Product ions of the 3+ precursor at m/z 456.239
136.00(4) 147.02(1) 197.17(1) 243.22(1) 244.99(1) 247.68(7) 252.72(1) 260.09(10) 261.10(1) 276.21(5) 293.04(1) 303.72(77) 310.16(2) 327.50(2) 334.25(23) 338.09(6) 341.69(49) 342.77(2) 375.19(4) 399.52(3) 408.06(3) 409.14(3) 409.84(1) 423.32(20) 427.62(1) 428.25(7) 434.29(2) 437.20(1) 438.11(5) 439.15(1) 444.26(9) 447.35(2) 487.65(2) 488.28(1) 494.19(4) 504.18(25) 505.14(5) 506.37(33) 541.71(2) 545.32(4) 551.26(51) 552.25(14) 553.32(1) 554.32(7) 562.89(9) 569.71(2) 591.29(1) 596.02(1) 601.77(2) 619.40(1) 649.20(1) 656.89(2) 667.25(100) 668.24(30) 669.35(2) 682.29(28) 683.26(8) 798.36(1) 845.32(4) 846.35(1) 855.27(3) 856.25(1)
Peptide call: ELLRGMYEDLK, probability 99%
Mods: none
Chemical formula: C60H99N15O19S
Calculated mass: 1365.6962 Da
Explained intensity: 74%
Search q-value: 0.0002
Measured neutral mass: 1365.695 Da
Residues the ladder does not order: E1-L2, L10-K11
Ions assigned:
260.09 y2 +LK
375.19 y3 +D
504.18 y4 +E
667.25 y5 +Y
334.25 y5²⁺
399.52 y6²⁺ +M
855.27 y7 +G
428.25 y7²⁺
506.37 y8²⁺ +R
562.89 y9²⁺ +L
494.19 b4-H2O
551.26 b5-H2O
276.21 b5-H2O²⁺
682.29 b6-H2O
341.69 b6-H2O²⁺
845.32 b7-H2O
423.32 b7-H2O²⁺
487.65 b8-H2O²⁺
545.32 b9-H2O²⁺
136.00 immonium Y
505.14 y4 iso1
552.25 b5-H2O iso1
668.24 y5 iso1
683.26 b6-H2O iso1
846.35 b7-H2O iso1
856.25 y7 iso1

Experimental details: Conditions of this sample: run type: standard; material: synthetic tryptic peptide pool. Mass spectrometer Orbitrap Fusion ETD, fragmentation CID. The fragment scans are low resolution (about ±0.5 m/z). Source: synthetic peptides.